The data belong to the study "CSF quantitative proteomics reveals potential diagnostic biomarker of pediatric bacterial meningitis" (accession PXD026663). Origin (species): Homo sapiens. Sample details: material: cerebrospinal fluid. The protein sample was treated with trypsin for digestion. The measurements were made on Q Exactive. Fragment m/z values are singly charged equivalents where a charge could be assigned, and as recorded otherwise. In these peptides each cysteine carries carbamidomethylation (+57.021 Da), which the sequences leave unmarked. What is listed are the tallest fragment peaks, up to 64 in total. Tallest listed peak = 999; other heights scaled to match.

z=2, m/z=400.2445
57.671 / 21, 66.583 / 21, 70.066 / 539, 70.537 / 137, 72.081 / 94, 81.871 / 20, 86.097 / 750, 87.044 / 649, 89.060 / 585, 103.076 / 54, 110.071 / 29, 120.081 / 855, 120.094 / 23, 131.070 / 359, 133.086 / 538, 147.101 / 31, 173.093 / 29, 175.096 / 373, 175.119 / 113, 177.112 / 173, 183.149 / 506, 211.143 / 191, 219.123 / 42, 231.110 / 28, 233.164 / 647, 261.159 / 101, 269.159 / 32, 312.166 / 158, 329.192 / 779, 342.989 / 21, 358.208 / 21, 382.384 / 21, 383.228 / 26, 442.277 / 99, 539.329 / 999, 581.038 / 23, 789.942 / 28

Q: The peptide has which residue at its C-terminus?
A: R, arginine.

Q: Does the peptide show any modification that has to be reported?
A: No, nothing to report.

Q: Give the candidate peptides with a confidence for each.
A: LFPLPGR, probability 90%

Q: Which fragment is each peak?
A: y1 at 175.119; y3 at 329.192; y4 at 442.277; y5 at 539.329; b2 at 261.159; b3 at 358.208; y3-NH3 at 312.166; a2 at 233.164; internal PL-CO at 183.149; internal PL at 211.143; imm P at 70.066; imm L/I at 86.097; imm F at 120.081